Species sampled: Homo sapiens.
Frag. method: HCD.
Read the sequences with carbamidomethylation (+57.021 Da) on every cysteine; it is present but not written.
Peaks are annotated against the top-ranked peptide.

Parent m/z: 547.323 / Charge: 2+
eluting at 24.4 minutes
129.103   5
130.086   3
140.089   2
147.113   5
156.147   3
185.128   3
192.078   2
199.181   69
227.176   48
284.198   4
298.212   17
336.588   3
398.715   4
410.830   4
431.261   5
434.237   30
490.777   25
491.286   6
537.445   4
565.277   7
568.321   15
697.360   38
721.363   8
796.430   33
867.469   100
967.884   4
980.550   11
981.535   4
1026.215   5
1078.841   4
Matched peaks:
* 867.469 = y8
* 199.181 = a2
* 227.176 = b2
* 697.360 = y6
* 796.430 = y7
* 434.237 = y8^2
* 490.777 = y9^2
* 298.212 = b3
* 568.321 = y5
* 980.550 = y9
* 431.261 = y4
* 147.113 = y1
* 129.103 = y1-18
* 398.715 = y7^2
* 284.198 = int LAV
* 185.128 = int LA
* 130.086 = y1-17
Peptide matches:
* LLAVEHQGVK 99%
Mods: none
Molecular formula: C49H84N14O14
Monoisotopic mass: 1092.6291 Da
Intensity explained: 88%
Bonds covered: 7 of 9
Source protein: SET domain-containing protein 9 (SETD9, Q8NE22)
Organism: Homo sapiens